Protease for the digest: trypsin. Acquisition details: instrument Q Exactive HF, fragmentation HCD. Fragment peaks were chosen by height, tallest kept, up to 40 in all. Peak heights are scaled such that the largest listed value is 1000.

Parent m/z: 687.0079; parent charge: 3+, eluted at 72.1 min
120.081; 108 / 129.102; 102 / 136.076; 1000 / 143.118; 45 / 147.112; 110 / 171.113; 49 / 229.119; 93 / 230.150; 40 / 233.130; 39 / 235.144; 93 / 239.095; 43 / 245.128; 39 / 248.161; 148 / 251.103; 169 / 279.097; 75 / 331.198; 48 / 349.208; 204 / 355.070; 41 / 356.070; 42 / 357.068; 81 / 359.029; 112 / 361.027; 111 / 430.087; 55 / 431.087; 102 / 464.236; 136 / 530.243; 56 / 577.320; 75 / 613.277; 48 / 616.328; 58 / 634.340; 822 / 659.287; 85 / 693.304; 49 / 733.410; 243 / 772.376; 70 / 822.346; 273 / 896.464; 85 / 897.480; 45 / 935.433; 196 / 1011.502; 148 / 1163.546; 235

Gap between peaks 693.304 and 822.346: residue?
Observed 129.042, residue mass 129.043, matched to glutamate (E).

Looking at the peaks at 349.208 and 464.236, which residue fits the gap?
Gap 115.028: aspartate (D), residue mass 115.027.

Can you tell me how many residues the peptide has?
Its length is 18 residues.

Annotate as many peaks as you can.
147.112 y(1), 248.161 y(2), 349.208 y(3), 464.236 y(4), 577.320 y(5), 634.340 y(6), 733.410 y(7), 896.464 y(8), 1011.502 y(9), 693.304 b(6), 822.346 b(7), 935.433 b(8), 1163.546 b(10), 129.102 y(1)-18, 230.150 y(2)-18, 331.198 y(3)-18, 616.328 y(6)-18, 233.130 a(2), 143.118 int. GL-28, 171.113 int. GL, 229.119 int. LD, 245.128 int. PF, 251.103 int. DY-28, 279.097 int. DY, 530.243 int. PMGPF, 659.287 int. PMGPFE, 120.081 Imm-F, 136.076 Imm-Y

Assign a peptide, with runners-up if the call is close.
YPMGPFELLDYVGLDTTK (firm, 99%)

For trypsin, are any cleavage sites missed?
No.

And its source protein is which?
Hydroxyacyl-coenzyme A dehydrogenase, mitochondrial (Hadh, Q61425), residues 254 to 271.

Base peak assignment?
The ion observed at m/z 136.076 is Imm-Y. It represents the immonium ion of tyrosine.

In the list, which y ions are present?
y1, y2, y3, y4, y5, y6, y7, y8 and y9.